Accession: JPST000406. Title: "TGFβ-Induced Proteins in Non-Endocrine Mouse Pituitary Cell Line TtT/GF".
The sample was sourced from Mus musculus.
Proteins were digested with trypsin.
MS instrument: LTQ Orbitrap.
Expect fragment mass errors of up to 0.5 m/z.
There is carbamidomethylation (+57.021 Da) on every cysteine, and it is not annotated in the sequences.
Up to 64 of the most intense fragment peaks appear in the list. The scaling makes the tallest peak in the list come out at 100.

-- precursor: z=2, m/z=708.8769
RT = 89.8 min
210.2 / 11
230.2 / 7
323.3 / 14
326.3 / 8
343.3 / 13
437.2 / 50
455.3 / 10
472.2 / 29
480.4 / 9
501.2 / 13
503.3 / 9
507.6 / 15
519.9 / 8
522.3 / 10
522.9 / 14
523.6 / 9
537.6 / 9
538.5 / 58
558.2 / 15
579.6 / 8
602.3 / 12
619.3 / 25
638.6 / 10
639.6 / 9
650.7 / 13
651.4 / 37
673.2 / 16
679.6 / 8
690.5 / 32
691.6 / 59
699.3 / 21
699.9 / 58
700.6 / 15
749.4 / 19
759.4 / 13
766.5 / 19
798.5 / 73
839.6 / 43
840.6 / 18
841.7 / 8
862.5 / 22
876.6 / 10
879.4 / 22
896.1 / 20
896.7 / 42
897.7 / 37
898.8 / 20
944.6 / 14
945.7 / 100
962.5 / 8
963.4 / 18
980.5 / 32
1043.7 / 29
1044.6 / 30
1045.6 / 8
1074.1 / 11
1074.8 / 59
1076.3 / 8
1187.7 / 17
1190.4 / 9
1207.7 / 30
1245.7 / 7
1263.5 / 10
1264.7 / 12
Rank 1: DNLEFFLTNLGK(+6.02)
Conf.: 99%
Molecular formula: C59[13C]6H99N15O20 | Error: +0.0 ppm | Explained intensity: 54% | Bond coverage: 10 of 11 | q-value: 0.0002 | From protein: Fatty acid synthase (Fasn, P19096) | Neutral mass: 1415.739 Da | Order taken from the database: D1-N2
Labelled peaks:
210.2,y_2
323.3,y_3
437.2,y_4
538.5,y_5
651.4,y_6
798.5,y_7
945.7,y_8
1074.8,y_9
1187.7,y_10
230.2,b_2
343.3,b_3
472.2,b_4
619.3,b_5
766.5,b_6
879.4,b_7
980.5,b_8
1207.7,b_10
1264.7,b_11
455.3,b_4-17
602.3,b_5-17
749.4,b_6-17
862.5,b_7-17
962.5,b_8-18
963.4,b_8-17
1076.3,b_9-18
699.9,parent-18^2